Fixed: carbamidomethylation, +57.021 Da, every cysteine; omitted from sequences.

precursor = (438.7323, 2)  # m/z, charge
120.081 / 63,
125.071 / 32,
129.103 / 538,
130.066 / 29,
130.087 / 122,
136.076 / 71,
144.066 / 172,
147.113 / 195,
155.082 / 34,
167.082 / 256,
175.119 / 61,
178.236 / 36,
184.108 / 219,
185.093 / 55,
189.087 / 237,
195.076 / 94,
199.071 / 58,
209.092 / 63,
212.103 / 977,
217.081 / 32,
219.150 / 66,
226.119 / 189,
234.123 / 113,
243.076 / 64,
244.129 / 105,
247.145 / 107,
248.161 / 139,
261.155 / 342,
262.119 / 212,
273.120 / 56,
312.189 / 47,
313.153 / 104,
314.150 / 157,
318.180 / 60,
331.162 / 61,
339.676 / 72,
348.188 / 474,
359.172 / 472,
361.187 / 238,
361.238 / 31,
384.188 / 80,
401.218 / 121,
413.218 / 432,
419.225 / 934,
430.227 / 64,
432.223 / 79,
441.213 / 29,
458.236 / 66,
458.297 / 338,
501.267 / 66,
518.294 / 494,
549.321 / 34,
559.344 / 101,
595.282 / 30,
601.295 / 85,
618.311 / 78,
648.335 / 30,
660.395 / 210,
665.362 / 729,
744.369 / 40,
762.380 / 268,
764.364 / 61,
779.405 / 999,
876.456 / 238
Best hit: PNFVASNK, probability 99%
Mass error: -0.1 ppm; Intensity explained: 71%; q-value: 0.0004; Neutral mass: 875.450 Da
Peak identities: 147.113 -> y1 | 261.155 -> y2 | 348.188 -> y3 | 419.225 -> y4 | 518.294 -> y5 | 665.362 -> y6 | 779.405 -> y7 | 212.103 -> b2 | 359.172 -> b3 | 458.236 -> b4 | 129.103 -> y1-H2O | 130.087 -> y1-NH3 | 244.129 -> y2-NH3 | 331.162 -> y3-NH3 | 401.218 -> y4-H2O | 501.267 -> y5-NH3 | 648.335 -> y6-NH3 | 762.380 -> y7-NH3 | 195.076 -> b2-NH3 | 441.213 -> b4-NH3 | 184.108 -> a2 | 876.456 -> parent | 219.150 -> internal FV-CO | 234.123 -> internal NF-CO | 247.145 -> internal FV | 262.119 -> internal NF | 273.120 -> internal ASN | 318.180 -> internal FVA | 361.187 -> internal NFV | 432.223 -> internal NFVA | 120.081 -> Imm-F

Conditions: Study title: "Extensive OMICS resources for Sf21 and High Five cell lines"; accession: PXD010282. Species listed for the study: Spodoptera frugiperda and Trichoplusia ni. The sample: strain: High Five; material: cells; extract: tryptic peptides, high pH reversed-phase prefractionated; method: MaxQuant Andromeda peak list, HCD FTMS. The peptides come from proteins digested with trypsin. Note that fragments of known charge are reported as if singly charged.